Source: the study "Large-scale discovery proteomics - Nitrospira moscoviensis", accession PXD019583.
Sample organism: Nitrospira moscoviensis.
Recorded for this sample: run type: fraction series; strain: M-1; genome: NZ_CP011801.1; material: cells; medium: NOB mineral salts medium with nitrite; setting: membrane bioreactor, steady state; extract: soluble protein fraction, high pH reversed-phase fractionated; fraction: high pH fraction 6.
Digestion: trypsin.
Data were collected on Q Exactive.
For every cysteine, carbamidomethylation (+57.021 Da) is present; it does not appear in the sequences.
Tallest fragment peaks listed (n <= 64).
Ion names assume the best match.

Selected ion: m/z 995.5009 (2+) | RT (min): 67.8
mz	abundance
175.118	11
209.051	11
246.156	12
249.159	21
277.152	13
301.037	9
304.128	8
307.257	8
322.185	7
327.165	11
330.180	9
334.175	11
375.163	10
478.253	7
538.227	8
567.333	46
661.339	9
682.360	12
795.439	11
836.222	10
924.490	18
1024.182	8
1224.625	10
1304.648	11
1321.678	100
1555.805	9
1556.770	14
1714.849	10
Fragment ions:
m/z 175.118: y1
m/z 246.156: y2
m/z 567.333: y5
m/z 682.360: y6
m/z 795.439: y7
m/z 924.490: y8
m/z 1224.625: y11
m/z 1321.678: y12
m/z 661.339: y12^2+
m/z 1555.805: y14
m/z 277.152: b2
m/z 334.175: b3
m/z 1304.648: y12-17
m/z 249.159: a2
m/z 322.185: int. AHL
m/z 327.165: int. PTQ
Putative IDs:
* IYGTSFPTQAELDAHLAR, probability 99%
Chemical formula: C89H136N24O28 | Bond coverage: 11 of 17 | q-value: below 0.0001 | Protein's organism: Nitrospira moscoviensis | Observed mass: 1988.987 Da